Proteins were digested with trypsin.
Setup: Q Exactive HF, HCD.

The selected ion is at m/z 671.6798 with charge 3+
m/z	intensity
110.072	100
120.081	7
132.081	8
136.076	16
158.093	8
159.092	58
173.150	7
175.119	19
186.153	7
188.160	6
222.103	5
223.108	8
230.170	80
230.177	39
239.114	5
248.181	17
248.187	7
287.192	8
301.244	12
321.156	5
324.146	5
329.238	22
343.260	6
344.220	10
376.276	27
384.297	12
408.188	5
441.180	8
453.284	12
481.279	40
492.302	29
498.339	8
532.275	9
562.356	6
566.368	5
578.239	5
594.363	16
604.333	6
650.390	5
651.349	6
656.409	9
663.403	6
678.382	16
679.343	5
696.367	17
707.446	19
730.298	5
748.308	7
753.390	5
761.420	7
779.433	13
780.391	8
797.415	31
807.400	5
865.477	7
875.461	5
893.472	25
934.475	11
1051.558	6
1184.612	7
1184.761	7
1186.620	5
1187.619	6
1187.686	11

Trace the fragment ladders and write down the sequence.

The neutral mass of the precursor (m/z 671.6798, 3+) is 2012.018 Da.

Reading from the C-terminal end, the y series starts at water plus a proton (19.018):
y1 175.119: +156.101 = R
y? 696.367: +521.248 = an unread stretch
y? 797.415: +101.048 = T
y? 934.475: +137.060 = H
MH+ - last y ion: 1078.55 = an unread stretch

b ions read from the N-terminal end; the starting point is a proton (1.007):
b1 329.238: +328.231 = V with the terminal +229.16
b2 492.302: +163.064 = Y
b3 678.382: +186.080 = W
b4 779.433: +101.051 = T
b5 893.472: +114.039 = N

Joining the ladders at b 893.472 and y 934.475: 186.09 = W

What the steps support is (tmt)-VYWTNWHT[521.248]R; they leave the rest open.

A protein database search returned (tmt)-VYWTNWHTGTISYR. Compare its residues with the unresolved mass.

- GTISY: calculated 521.249, observed 521.248
Total: 2012.011 Da calculated, 2012.018 Da from the precursor.

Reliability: near certain, 99%
Fragment matches: 110.07 -> Imm-H | 230.17 -> tag ion | 159.09 -> Imm-W | 797.42 -> y7 | 492.30 -> b2 | 893.47 -> b5 | 329.24 -> b1 | 175.12 -> y1 | 696.37 -> y6 | 136.08 -> Imm-Y | 678.38 -> b3 | 779.43 -> b4 | 301.24 -> a1 | 934.48 -> y8 | 780.39 -> y7-NH3 | 158.09 -> y1-NH3 | 761.42 -> b4-H2O | 865.48 -> a5 | 650.39 -> a3 | 679.34 -> y6-NH3 | 321.16 -> y2-NH3 | 408.19 -> y3-NH3 | 239.11 -> HT internal | 875.46 -> b5-H2O | 324.15 -> WH internal